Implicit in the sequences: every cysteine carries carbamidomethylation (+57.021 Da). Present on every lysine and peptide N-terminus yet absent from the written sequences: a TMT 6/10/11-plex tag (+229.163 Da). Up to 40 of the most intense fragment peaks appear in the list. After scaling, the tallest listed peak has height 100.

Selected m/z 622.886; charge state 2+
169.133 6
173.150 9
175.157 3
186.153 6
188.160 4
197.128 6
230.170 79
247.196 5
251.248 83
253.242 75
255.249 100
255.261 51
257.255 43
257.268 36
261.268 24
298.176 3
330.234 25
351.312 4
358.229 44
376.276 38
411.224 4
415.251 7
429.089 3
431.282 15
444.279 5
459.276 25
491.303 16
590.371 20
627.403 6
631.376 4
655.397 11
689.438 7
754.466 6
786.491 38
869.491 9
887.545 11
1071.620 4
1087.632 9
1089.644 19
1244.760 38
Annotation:
376.276 y1 +K
491.303 y2 +D
590.371 y3 +V
689.438 y4 +V
786.491 y5 +P
887.545 y6 +T
358.229 b1 +Q
459.276 b2 +T
655.397 b4 +PV
754.466 b5 +V
869.491 b6 +D
330.234 a1
431.282 a2
627.403 a4
1244.760 p
298.176 int. TPV
411.224 int. PVVD
230.170 intact tag
Proposed sequence: QTPVVDK
Confidence: 0.99
Molecular formula: C50[13C]8H99N11[15N]2O16
Calculated monoisotopic mass: 1243.7542 Da
Backbone bonds with an ion: 6 of 6
From protein: NADH dehydrogenase [ubiquinone] 1 beta subcomplex subunit 10 (A0A3Q2CAA4)
Position in protein: 54-60
Protein's organism: Cyprinodon variegatus
Neutral mass: 1243.757 Da
Order not shown by the fragments: none

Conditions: Material from Cyprinodon variegatus was analysed. The sample: run type: fraction series; material: liver; sex: male; TMT mix: 5 ethinyl estradiol 100 ng/L pools and 5 solvent control (DMSO) pools; time: 7 days exposure. The protein sample was treated with trypsin for digestion. Analysis was carried out on LTQ Orbitrap Elite.